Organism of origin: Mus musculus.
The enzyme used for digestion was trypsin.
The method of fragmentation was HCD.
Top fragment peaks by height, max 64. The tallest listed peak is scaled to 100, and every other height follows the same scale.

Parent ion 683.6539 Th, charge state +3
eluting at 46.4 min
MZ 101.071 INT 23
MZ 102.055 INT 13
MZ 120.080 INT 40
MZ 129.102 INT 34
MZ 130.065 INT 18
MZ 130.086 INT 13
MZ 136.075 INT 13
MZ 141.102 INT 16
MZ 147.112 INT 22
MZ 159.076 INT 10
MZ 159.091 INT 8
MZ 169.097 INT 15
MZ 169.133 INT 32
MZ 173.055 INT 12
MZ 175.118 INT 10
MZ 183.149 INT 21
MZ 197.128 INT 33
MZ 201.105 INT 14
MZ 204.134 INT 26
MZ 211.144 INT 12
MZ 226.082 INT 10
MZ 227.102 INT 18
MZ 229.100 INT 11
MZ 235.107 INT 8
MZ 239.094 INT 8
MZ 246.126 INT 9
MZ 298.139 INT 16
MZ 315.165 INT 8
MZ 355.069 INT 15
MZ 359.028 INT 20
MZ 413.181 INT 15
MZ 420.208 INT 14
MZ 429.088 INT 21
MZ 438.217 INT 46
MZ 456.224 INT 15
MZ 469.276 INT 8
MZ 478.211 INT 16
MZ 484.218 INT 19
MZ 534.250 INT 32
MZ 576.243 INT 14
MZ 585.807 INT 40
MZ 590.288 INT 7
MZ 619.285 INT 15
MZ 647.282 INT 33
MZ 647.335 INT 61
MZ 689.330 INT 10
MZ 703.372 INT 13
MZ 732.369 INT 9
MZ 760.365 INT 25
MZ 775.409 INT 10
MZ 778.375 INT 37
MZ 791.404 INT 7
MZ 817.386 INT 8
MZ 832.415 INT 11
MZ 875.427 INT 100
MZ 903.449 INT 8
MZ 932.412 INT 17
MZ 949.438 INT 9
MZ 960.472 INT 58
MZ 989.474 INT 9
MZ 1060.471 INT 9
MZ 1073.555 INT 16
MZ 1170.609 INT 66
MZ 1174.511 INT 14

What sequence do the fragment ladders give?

Precursor m/z 683.6539, charge 3+, neutral mass 2047.940 Da.

Start at 19.018 (water plus a proton) and follow the y series from the C-terminus:
y1 147.112: +128.094 = K
y2 204.134: +57.022 = G
y4 420.208: +216.074 = a gap that fits D + T, or E + S (order open)
y5 534.250: +114.042 = N
y6 647.335: +113.085 = L/I
y7 778.375: +131.040 = M
y8 875.427: +97.052 = P
y9 989.474: +114.047 = N
Delta mass, final y ion to intact peptide (MH+): 1059.47 = a gap, not read here

b series, N-terminal end first, starting from the mass of a proton (1.007):
b2 169.097: +168.090 = a gap that fits A + P (order open)
b3 298.139: +129.042 = E
b4 484.218: +186.079 = W
b5 647.282: +163.064 = Y
b6 760.365: +113.083 = L/I
b7 817.386: +57.021 = G
b8 932.412: +115.026 = D
b9 1060.471: +128.059 = Q
b10 1174.511: +114.040 = N

The steps fix {168.090}EWYLGDQNPMLN{216.074}GK, where a mass stands for residues that they leave open. Read L as L or I.

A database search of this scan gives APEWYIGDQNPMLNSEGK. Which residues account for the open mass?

The gap of 168.090 is AP, calculated 168.090.
The gap of 216.074 is SE, calculated 216.075.
Peptide mass: 2047.931 Da (calculated).

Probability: 99%
Peaks accounted for:
y1+	147.112
y2+	204.134
y4+	420.208
y5+	534.250
y6+	647.335
y7+	778.375
y8+	875.427
y8++	438.217
y9+	989.474
b2+	169.097
b3+	298.139
b4+	484.218
b5+	647.282
b6+	760.365
b7+	817.386
b8+	932.412
b9+	1060.471
b10+	1174.511
y1-H2O+	129.102
y1-NH3+	130.086
y3-H2O+	315.165
a2+	141.102
a4+	456.224
a5+	619.285
a6+	732.369
internal GD	173.055
internal PM-CO	201.105
internal PE	227.102
internal PM	229.100
internal PEW	413.181
internal PEWY	576.243
internal PEWYI	689.330
immonium Q	101.071
immonium E	102.055
immonium Y	136.075
immonium W	159.091